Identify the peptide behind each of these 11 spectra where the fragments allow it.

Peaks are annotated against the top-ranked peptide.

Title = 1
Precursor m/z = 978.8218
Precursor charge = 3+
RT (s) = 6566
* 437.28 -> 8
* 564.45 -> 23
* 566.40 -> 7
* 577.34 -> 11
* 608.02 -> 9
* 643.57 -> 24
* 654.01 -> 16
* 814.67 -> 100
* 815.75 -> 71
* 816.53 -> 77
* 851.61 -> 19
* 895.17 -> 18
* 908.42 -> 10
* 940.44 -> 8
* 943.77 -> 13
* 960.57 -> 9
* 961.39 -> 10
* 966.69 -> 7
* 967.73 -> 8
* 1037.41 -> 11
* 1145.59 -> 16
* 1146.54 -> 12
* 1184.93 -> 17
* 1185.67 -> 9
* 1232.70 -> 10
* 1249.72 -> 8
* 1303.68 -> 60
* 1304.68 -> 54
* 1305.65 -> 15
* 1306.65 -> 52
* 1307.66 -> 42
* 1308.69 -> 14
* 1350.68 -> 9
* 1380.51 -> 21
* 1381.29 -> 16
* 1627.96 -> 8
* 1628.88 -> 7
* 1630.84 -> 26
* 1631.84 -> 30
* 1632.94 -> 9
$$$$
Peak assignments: {"y3 +YVR": 437.28, "y4 +E": 566.40, "y7 +DNL": 908.42, "y8 +E": 1037.41, "y11 +PTA": 1306.65, "y11^2": 654.01, "y14 +PNL": 1630.84, "y15^2 +A": 851.61, "y16^2 +S": 895.17, "b3 +(+229.16)-YPS": 577.34, "b9": 1145.59, "b10 +S": 1232.70, "b11 +A": 1303.68, "b14 +PNL": 1627.96, "b14^2": 814.67, "b21^2": 1184.93, "b24^2 +EYV": 1380.51, "b9 iso1": 1146.54, "b11 iso1": 1304.68, "y11 iso1": 1307.66, "b14 iso1": 1628.88, "y14 iso1": 1631.84}
Peptide matches: {"(+229.16)-YPSPPMGSVSAPNLPTAEDNLEYVR with an M+1 precursor": "weak", "(+229.16)-YPSPPMGSVSAPN(+0.98)LPTAEDNLEYVR": "very weak"}
Neutral mass: 2933.444 Da (M+1 peak)

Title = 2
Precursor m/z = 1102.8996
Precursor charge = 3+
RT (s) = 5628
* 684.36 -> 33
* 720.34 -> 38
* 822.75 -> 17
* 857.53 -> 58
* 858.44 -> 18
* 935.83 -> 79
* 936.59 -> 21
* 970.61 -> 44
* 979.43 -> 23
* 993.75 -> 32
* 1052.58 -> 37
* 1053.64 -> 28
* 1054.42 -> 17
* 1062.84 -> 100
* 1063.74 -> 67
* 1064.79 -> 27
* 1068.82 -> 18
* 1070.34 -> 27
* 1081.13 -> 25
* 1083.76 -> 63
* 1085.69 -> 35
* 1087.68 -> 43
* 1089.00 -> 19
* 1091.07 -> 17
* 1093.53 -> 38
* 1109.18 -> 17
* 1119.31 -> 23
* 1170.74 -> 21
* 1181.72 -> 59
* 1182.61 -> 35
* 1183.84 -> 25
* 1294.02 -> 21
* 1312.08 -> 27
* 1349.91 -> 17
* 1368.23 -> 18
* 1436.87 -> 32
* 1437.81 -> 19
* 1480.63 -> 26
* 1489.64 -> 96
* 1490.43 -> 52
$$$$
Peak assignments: {"y4": 720.34, "y5 +H": 857.53, "y6 +L": 970.61, "y7 +L": 1083.76, "y8 +S": 1170.74, "y13^2": 822.75, "y15^2 +PE": 935.83, "y16^2 +S": 979.43, "y23^2": 1312.08, "y26^2 +PEE": 1489.64, "b4": 684.36, "b8": 1052.58, "b9 +E": 1181.72, "b11 +PA": 1349.91, "b12 +S": 1436.87, "b19^2": 1068.82, "b23^2": 1294.02, "y5 iso1": 858.44, "b8 iso1": 1053.64, "b9 iso1": 1182.61, "b12 iso1": 1437.81}
Peptide matches: {"(+229.16)-VPEEPAAEEPASPEESSGLSLLHQESK(+229.16) with an M+1 precursor": "strong"}
Backbone bonds with an ion: 12 of 26
Neutral mass: 3305.677 Da (M+1 peak)

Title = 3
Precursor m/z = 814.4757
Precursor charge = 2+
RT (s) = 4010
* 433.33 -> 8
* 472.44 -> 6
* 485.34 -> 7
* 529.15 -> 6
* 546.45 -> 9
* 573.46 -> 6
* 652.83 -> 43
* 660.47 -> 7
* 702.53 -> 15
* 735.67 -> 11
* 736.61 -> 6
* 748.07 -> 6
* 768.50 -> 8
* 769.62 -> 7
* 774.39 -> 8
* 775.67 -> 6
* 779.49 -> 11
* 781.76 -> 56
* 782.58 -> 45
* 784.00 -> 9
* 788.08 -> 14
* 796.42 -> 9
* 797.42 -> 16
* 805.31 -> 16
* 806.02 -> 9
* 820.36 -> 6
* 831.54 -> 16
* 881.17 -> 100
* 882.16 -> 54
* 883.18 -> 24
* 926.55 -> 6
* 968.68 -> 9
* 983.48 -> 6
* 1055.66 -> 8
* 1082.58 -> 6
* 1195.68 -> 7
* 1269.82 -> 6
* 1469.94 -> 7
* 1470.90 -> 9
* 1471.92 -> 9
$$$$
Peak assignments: {"y2 +GK(+229.16)": 433.33, "y3 +L": 546.45, "y5 +GV": 702.53, "y6 +Q(+0.98)": 831.54, "y7 +H": 968.68, "y8 +S": 1055.66, "y10 +LT": 1269.82, "b2 +(+229.16)-EL": 472.44, "b3 +T": 573.46, "b4 +S": 660.47, "b5 +H": 797.42, "b6 +Q(+0.98)": 926.55, "b7 +G": 983.48, "b8 +V": 1082.58, "b9 +L": 1195.68, "b5-H2O": 779.49, "precursor-H2O^2": 805.31}
Peptide matches: {"(+229.16)-ELTSHQ(+0.98)GVLGK(+229.16)": "very strong"}
Backbone bonds with an ion: 9 of 10
Neutral mass: 1626.937 Da

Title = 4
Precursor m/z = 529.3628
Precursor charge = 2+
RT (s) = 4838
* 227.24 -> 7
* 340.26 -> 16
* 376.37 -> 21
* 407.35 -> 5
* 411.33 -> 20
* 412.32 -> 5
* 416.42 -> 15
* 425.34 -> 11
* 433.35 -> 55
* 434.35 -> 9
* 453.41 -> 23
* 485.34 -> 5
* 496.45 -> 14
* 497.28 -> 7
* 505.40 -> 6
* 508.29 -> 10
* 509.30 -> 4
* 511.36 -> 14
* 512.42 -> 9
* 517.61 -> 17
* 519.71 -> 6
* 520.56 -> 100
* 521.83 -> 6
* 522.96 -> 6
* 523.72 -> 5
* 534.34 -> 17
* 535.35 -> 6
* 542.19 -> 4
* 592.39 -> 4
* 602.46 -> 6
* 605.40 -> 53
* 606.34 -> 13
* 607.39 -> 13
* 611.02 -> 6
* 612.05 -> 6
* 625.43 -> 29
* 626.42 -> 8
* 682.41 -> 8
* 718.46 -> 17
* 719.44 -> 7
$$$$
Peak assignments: {"y1 +K(+229.16)": 376.37, "y2 +G": 433.35, "y3 +T": 534.34, "y4 +A": 605.40, "y5 +I": 718.46, "y6^2 +L": 416.42, "b2 +LL": 227.24, "b3 +L": 340.26, "b4 +I": 453.41, "b6 +AT": 625.43, "b7 +G": 682.41, "b6-H2O": 607.39, "a4": 425.34, "precursor-H2O^2": 520.56, "y2 iso1": 434.35, "y3 iso1": 535.35, "y4 iso1": 606.34, "b6 iso1": 626.42, "y5 iso1": 719.44}
Peptide matches: {"LLLIATGK(+229.16)": "very strong"}
Backbone bonds with an ion: 6 of 7
Neutral mass: 1056.711 Da

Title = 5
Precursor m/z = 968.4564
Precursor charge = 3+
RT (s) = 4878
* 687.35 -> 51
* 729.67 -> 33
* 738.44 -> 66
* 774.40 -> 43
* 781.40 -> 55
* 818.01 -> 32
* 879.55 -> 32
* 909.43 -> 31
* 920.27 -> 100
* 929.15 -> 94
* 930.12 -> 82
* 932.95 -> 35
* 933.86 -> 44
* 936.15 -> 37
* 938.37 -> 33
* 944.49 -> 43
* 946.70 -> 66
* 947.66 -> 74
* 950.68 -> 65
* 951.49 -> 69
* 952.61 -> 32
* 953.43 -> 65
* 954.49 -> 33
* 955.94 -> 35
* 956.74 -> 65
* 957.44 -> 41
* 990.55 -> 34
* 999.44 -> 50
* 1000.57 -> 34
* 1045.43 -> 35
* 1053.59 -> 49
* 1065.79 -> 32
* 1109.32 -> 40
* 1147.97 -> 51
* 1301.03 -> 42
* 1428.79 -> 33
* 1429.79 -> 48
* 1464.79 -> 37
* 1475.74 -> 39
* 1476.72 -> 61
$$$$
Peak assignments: {"y6": 781.40, "y7 +Y": 944.49, "y8 +T": 1045.43, "y12": 1475.74, "y12^2": 738.44, "y16^2": 909.43, "y20^2": 1065.79, "y21^2 +S": 1109.32, "b4": 687.35, "b5 +S": 774.40, "b8 +GPA": 999.44, "b13": 1428.79, "b23^2": 1301.03, "b8 iso1": 1000.57}
Peptide matches: {"(+229.16)-SQELSGPASN(+0.98)GGISQTNTYDAQYER": "moderate", "(+229.16)-SQELSGPASNGGISQTN(+0.98)TYDAQYER": "very weak"}
Neutral mass: 2902.347 Da

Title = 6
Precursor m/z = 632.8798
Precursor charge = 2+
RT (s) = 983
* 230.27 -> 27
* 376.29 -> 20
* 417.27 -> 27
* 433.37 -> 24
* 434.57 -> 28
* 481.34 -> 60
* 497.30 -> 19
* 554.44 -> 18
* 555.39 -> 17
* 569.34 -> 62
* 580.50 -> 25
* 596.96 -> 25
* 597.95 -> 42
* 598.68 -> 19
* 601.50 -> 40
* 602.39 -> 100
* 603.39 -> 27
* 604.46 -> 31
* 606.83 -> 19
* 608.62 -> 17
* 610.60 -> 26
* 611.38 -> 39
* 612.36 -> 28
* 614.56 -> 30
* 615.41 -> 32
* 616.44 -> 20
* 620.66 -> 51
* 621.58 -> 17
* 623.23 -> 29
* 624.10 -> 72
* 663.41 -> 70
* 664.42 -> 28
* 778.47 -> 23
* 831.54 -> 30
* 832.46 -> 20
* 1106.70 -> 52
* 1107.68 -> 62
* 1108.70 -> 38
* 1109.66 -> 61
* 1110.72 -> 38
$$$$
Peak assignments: {"y1 +K(+229.16)": 376.29, "y4 +VTS": 663.41, "y5 +D": 778.47, "b3 +K(+229.16)ED": 602.39, "precursor-H2O^2": 624.10, "b3 iso1": 603.39, "y4 iso1": 664.42}
Peptide matches: {"K(+229.16)EDVTSK(+229.16)": "very weak"}
Neutral mass: 1263.745 Da

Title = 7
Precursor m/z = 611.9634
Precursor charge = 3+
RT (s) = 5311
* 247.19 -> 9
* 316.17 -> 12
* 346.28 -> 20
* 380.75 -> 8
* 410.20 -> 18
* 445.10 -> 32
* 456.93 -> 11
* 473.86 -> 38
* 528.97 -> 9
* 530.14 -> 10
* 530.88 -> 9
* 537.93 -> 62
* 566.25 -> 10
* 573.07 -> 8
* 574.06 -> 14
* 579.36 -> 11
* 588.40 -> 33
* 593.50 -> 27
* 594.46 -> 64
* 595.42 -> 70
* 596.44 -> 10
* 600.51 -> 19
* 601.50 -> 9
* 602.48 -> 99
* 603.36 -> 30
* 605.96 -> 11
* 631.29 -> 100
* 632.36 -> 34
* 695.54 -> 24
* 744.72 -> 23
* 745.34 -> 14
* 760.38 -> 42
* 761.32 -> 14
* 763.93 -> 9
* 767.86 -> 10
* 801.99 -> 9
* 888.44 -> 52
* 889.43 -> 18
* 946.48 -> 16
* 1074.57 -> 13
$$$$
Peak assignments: {"y3 +NGR": 346.28, "y6 +GEV": 631.29, "y6^2": 316.17, "y8 +WE": 946.48, "y8^2": 473.86, "y10^2 +GQ": 566.25, "b3 +(+229.16)-MNI": 588.40, "b6 +N(+0.98)GQ": 888.44, "b8^2 +WE": 602.48, "b10^2 +GE": 695.54, "b11^2 +V": 745.34, "b12^2 +N": 801.99, "b8-H2O^2": 593.50, "b7-H2O^2 or y9-H2O^2": 528.97, "y9^2 or b7^2": 537.93, "y7 or b5": 760.38, "b7 or y9": 1074.57, "precursor-H2O^3": 605.96, "y6 iso1": 632.36, "b6 iso1": 889.43}
Peptide matches: {"(+229.16)-MNIN(+0.98)GQWEGEVNGR": "strong", "(+229.16)-MNINGQ(+0.98)WEGEVNGR": "very weak"}
Backbone bonds with an ion: 7 of 13
Neutral mass: 1832.868 Da

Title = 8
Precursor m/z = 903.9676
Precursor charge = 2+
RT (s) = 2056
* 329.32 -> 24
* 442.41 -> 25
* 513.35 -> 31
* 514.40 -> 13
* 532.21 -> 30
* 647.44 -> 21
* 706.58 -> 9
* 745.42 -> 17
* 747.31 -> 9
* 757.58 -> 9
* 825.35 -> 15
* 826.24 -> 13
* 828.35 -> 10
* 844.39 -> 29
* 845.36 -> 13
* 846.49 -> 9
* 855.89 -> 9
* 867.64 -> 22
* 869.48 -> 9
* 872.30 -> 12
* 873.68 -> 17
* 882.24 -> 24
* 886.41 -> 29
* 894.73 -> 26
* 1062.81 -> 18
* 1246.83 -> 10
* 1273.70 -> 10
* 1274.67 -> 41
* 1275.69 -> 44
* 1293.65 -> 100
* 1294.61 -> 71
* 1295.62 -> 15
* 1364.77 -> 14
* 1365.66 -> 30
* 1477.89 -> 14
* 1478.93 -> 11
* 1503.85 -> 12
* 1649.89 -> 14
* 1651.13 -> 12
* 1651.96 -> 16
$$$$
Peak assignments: {"y7": 747.31, "y8 +P": 844.39, "y13": 1293.65, "y13^2": 647.44, "y14 +A": 1364.77, "y15 +L": 1477.89, "b1 +(+229.16)-V": 329.32, "b2 +L": 442.41, "b3 +A": 513.35, "b7": 825.35, "b13": 1503.85, "precursor-H2O^2": 894.73, "b3 iso1": 514.40, "y8 iso1": 845.36, "y13 iso1": 1294.61, "y15 iso1": 1478.93}
Peptide matches: {"(+229.16)-VLAPGASHPGEEEGAR with an M+1 precursor": "weak"}
Neutral mass: 1805.921 Da (M+1 peak)

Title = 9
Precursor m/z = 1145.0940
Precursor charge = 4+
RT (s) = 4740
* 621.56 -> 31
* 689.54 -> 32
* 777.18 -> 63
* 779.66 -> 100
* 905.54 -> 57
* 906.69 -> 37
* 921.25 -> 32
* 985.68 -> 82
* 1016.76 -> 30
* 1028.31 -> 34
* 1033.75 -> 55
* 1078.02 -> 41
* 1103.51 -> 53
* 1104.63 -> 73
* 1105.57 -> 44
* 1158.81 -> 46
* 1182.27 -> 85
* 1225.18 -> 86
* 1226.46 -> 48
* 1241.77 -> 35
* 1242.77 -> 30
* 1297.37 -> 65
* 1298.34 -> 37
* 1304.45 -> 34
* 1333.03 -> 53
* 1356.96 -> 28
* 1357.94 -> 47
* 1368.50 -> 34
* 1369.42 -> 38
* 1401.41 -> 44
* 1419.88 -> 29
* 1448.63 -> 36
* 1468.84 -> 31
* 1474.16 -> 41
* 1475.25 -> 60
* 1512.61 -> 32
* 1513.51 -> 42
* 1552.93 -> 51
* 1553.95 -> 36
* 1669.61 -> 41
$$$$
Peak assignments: {"y4": 689.54, "y6 +SE": 905.54, "y7 +Q": 1033.75, "y8 +A": 1104.63, "y9 +H": 1241.77, "y9^2": 621.56, "y12 +PVD": 1552.93, "y23^2": 1304.45, "b9": 1103.51, "b11^2 +PK(+229.16)": 779.66, "b14^2 +PSV": 921.25, "b15^2 +E": 985.68, "b17^2 +GQ": 1078.02, "b22^2": 1297.37, "b23^2 +A": 1333.03, "b25^2 +AC(+57.02)": 1448.63, "b26^2 +E": 1512.61, "b24^2 or y24^2": 1368.50, "y6 iso1": 906.69, "y8 iso1": 1105.57, "y9 iso1": 1242.77, "y12 iso1": 1553.95}
Peptide matches: {"(+229.16)-GSSPQNTTTPK(+229.16)PSVEGQQPAAAAAC(+57.02)EPVDHAQSESILK(+229.16) with an M+1 precursor": "strong"}
Backbone bonds with an ion: 14 of 37
Neutral mass: 4576.347 Da (M+1 peak)

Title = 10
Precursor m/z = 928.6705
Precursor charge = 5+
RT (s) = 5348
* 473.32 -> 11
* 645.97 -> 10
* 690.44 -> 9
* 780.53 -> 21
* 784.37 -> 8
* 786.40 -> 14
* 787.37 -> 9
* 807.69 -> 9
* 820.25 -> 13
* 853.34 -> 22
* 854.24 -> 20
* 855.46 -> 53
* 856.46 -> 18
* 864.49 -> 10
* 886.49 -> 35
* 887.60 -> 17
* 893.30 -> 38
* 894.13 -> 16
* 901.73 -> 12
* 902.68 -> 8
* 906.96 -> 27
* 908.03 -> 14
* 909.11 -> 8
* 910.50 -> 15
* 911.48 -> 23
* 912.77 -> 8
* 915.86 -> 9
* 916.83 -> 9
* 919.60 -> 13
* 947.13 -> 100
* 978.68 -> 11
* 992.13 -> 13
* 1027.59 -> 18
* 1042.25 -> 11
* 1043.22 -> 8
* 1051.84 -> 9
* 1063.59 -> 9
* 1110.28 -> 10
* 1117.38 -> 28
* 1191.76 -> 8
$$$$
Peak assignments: {"y6": 786.40, "y8 +NY": 1063.59, "y9 +Q": 1191.76, "y10^2 +V": 645.97, "y16^2": 992.13, "y18^2 +HV": 1110.28, "b2 +(+229.16)-QD": 473.32, "b6": 855.46, "b11^2": 820.25, "b18^3": 807.69, "b19^3 +H": 853.34, "b20^3 +V": 886.49, "y6 iso1": 787.37, "b6 iso1": 856.46}
Peptide matches: {"(+229.16)-QDLPGDPAK(+229.16)EEPQPPPQHHVLYFPGDVQNYHEIMTR with an M+1 precursor": "strong"}
Backbone bonds with an ion: 10 of 35
Neutral mass: 4638.316 Da (M+1 peak)

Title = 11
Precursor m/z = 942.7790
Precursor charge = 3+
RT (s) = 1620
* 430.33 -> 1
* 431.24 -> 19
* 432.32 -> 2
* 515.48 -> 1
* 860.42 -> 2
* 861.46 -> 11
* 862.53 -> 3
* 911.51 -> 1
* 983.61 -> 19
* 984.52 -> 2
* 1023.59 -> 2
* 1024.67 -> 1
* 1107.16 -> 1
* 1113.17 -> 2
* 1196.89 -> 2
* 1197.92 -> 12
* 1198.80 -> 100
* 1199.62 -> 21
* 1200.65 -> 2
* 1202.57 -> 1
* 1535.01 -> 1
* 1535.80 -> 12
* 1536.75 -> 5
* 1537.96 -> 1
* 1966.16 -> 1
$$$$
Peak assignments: {"b6": 861.46, "b6^2": 431.24, "b6 iso1": 862.53}
Peptide matches: {"(+229.16)-STTLTQDMSTSLQEGQEDGPAGWR with an M+2 precursor": "very weak", "(+229.16)-STTLTQDMSTSLQEGQ(+0.98)EDGPAGWR with an M+1 precursor": "very weak"}
Neutral mass: 2825.315 Da (M+2 peak)

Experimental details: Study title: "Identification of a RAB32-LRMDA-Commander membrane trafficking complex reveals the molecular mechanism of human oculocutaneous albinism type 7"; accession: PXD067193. This one is from Homo sapiens. Conditions of this sample: material: GFP-trap pulldown from cultured cells; treatment: GFP-trap pull-down; method: TMT 10plex, high-pH fractionated, SPS-MS3, Proteome Discoverer result file. The protease used was trypsin. Fragmented by CID. The fragment scans are low resolution (about ±0.5 m/z).